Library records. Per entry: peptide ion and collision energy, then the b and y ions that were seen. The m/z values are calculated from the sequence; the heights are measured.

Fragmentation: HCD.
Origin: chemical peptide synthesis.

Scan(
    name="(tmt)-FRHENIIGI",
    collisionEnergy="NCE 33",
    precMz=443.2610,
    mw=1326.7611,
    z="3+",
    ions={132.1019: (15, "y1"), 189.1234: (22, "y2"), 335.7030: (2, "b3 2+"), 400.2242: (8, "b4 2+"), 457.2457: (100, "b5 2+"), 513.7878: (65, "b6 2+"), 533.3397: (1, "b2"), 570.3298: (19, "b7 2+"), 598.8405: (24, "b8 2+"), 913.4842: (4, "b5"), 1026.5682: (3, "b6")}
)

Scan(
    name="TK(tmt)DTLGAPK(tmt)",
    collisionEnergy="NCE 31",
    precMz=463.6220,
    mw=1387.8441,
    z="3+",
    ions={237.1679: (41, "y2 2+"), 272.6864: (3, "y3 2+"), 287.6735: (2, "b3 2+"), 338.1974: (5, "b4 2+"), 376.2757: (19, "y1"), 394.7394: (2, "b5 2+"), 423.2502: (1, "b6 2+"), 458.7687: (2, "b7 2+"), 459.3128: (9, "b2"), 473.3285: (100, "y2"), 544.3656: (6, "y3"), 574.3398: (15, "b3"), 601.3871: (38, "y4"), 675.3875: (15, "b4"), 714.4711: (4, "y5"), 788.4716: (3, "b5"), 845.4930: (5, "b6"), 916.5301: (7, "b7")}
)

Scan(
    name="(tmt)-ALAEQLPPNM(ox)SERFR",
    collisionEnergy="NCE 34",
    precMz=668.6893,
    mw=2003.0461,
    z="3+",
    ions={175.1190: (21, "y1"), 239.6479: (26, "y3 2+"), 301.2073: (18, "b1"), 304.1692: (5, "y4 2+"), 322.1874: (5, "y2"), 347.6852: (5, "y5 2+"), 414.2914: (21, "b2"), 478.2885: (3, "y3"), 485.3285: (33, "b3"), 526.7507: (3, "y8 2+"), 575.2771: (23, "y9 2+"), 614.3711: (59, "b4"), 694.3631: (3, "y5"), 695.8484: (3, "y11 2+"), 742.4297: (100, "b5"), 760.3698: (3, "y12 2+"), 795.8883: (3, "y13 2+"), 855.5137: (49, "b6"), 915.4745: (3, "b14 2+"), 1052.4941: (5, "y8"), 1149.5470: (3, "y9")}
)

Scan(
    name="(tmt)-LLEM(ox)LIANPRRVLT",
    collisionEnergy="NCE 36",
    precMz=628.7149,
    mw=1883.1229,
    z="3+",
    ions={120.0655: (17, "y1"), 233.1496: (10, "y2"), 343.2543: (59, "b1"), 371.2401: (31, "y6 2+"), 428.2616: (7, "y7 2+"), 456.3383: (52, "b2"), 463.7802: (10, "y8 2+"), 488.3191: (17, "y4"), 520.3222: (14, "y9 2+"), 576.8642: (21, "y10 2+"), 585.3809: (100, "b3"), 650.3819: (10, "y11 2+"), 732.4163: (69, "b4"), 741.4730: (7, "y6"), 771.4453: (10, "y13 2+"), 845.5004: (45, "b5"), 855.5159: (7, "y7"), 926.5530: (7, "y8")}
)

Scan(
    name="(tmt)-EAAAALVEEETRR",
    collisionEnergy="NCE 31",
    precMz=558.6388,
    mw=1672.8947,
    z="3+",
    ions={175.1190: (55, "y1"), 216.6375: (26, "y3 2+"), 281.1588: (18, "y4 2+"), 331.2201: (3, "y2"), 345.6801: (37, "y5 2+"), 359.2128: (4, "b1"), 410.2014: (5, "y6 2+"), 432.2677: (4, "y3"), 459.7356: (12, "y7 2+"), 501.2870: (11, "b3"), 516.2776: (5, "y8 2+"), 572.3242: (30, "b4"), 622.8333: (6, "y11 2+"), 643.3613: (100, "b5"), 658.3519: (17, "y12 2+"), 690.3529: (5, "y5"), 750.3988: (72, "b12 2+"), 756.4453: (76, "b6"), 819.3955: (15, "y6"), 855.5137: (14, "b7"), 918.4639: (5, "y7"), 984.5563: (16, "b8"), 1242.6415: (9, "b10")}
)

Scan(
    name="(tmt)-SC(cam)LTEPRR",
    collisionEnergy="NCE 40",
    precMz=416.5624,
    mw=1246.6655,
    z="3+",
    ions={166.1137: (2, "y2 2+"), 175.1190: (100, "y1"), 214.6400: (53, "y3 2+"), 279.1613: (1, "y4 2+"), 317.2022: (16, "b1"), 331.2201: (3, "y2"), 386.2272: (7, "y6 2+"), 428.2728: (9, "y3"), 466.2426: (2, "y7 2+"), 477.2329: (49, "b2"), 537.2842: (2, "b7 2+"), 590.3170: (14, "b3"), 658.3631: (3, "y5"), 691.3646: (7, "b4"), 820.4072: (3, "b5")}
)

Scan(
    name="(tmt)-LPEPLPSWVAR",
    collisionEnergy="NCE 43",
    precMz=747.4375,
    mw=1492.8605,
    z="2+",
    ions={175.1190: (54, "y1"), 246.1561: (11, "y2"), 343.2543: (100, "b1"), 345.2245: (7, "y3"), 358.1979: (4, "y6 2+"), 440.3070: (4, "b2"), 531.3038: (6, "y4"), 569.3496: (20, "b3"), 618.3358: (3, "y5"), 666.4024: (3, "b4"), 715.3886: (19, "y6"), 779.4865: (10, "b5"), 828.4727: (2, "y7"), 925.5254: (36, "y8"), 963.5712: (3, "b7"), 1054.5680: (2, "y9"), 1151.6207: (28, "y10")}
)

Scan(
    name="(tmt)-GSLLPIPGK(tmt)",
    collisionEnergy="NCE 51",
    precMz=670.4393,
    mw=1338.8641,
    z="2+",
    ions={287.1917: (21, "b1"), 374.2237: (100, "b2"), 376.2757: (19, "y1"), 433.2972: (12, "y2"), 487.3078: (60, "b3"), 530.3500: (50, "y3"), 600.3918: (28, "b4"), 643.4340: (3, "y4"), 697.4446: (1, "b5"), 740.4868: (1, "y5")}
)

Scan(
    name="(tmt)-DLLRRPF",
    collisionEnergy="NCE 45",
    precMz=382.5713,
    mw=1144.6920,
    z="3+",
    ions={166.0863: (1, "y1"), 263.1390: (17, "y2"), 344.7163: (2, "y5 2+"), 345.1971: (100, "b1"), 364.2368: (8, "b4 2+"), 401.2583: (7, "y6 2+"), 419.2401: (6, "y3"), 458.2812: (23, "b2"), 571.3653: (6, "b3"), 727.4664: (1, "b4")}
)